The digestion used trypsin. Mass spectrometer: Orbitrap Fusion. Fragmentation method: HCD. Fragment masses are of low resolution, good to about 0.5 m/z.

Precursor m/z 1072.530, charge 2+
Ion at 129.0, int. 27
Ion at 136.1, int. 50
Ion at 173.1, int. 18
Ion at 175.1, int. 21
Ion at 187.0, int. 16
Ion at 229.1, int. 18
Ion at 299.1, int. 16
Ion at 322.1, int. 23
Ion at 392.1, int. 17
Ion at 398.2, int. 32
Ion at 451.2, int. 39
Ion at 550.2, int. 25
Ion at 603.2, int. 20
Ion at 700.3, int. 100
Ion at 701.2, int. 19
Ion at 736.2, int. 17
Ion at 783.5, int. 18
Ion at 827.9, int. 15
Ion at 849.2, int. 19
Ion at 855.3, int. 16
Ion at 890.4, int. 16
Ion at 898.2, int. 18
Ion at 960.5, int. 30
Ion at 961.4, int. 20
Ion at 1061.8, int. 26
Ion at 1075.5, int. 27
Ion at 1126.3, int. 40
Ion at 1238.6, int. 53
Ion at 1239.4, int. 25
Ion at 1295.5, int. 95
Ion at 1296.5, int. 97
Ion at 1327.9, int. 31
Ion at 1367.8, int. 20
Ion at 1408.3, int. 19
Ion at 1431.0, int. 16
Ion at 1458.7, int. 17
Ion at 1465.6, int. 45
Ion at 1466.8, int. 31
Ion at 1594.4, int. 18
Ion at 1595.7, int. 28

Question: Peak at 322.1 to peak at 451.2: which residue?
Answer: Observed 129.1, residue mass 129.0, matched to glutamate (E).

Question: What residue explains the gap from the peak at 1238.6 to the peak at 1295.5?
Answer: Observed difference: 56.9. Matching residue: glycine (G). Residue mass: 57.0.

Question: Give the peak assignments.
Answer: [(175.1, "y1 +R"), (603.2, "y5"), (700.3, "y6 +P"), (960.5, "y8 +FI"), (1075.5, "y9 +D"), (1238.6, "y10 +Y"), (1295.5, "y11 +G"), (1465.6, "y13 +GI"), (322.1, "b3 +TGY"), (451.2, "b4 +E"), (550.2, "b5 +V"), (736.2, "b7 +EG"), (849.2, "b8 +I"), (136.1, "imm Y"), (701.2, "y6+i"), (961.4, "y8+i"), (1239.4, "y10+i"), (1466.8, "y13+i")]

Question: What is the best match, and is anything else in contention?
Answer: {"TGYEVEGIGYDFIPTVLDR": "firm, 99%"}